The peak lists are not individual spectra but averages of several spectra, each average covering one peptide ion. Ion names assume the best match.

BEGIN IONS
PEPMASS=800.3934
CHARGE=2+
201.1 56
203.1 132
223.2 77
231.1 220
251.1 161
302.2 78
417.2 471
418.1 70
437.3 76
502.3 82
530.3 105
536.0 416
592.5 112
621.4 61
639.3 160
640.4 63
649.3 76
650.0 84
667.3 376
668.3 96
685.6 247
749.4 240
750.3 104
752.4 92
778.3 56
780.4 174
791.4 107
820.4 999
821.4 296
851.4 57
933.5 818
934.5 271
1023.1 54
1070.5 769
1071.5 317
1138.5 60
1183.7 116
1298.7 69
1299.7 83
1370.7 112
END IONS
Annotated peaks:
749.4 → y6+
820.4 → y7+
933.5 → y8+
1070.5 → y9+
536.0 → y9++
1183.7 → y10+
592.5 → y10++
1298.7 → y11+
650.0 → y11++
685.6 → y12++
231.1 → b2+
302.2 → b3+
417.2 → b4+
530.3 → b5+
667.3 → b6+
780.4 → b7+
851.4 → b8+
649.3 → b6-H2O+
203.1 → a2+
502.3 → a5+
639.3 → a6+
752.4 → a7+
791.4 → prec-H2O++
418.1 → b4+ isotope
668.3 → b6+ isotope
750.3 → y6+ isotope
821.4 → y7+ isotope
934.5 → y8+ isotope
1071.5 → y9+ isotope
Possible identities:
1) TEADIHIASQLMDR (prob. 99%)
Mods: none | Formula: C66H110N20O24S | Calculated mass: 1598.7723 Da | Intensity explained: 89% | Backbone bonds with an ion: 7 of 13 | Organism: Escherichia coli | Residues whose order the peaks leave open: T1-E2, S9-R14

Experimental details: Sampled organism(s): Escherichia coli. Dissociation method: HCD. Fragment tolerance: 0.5 m/z.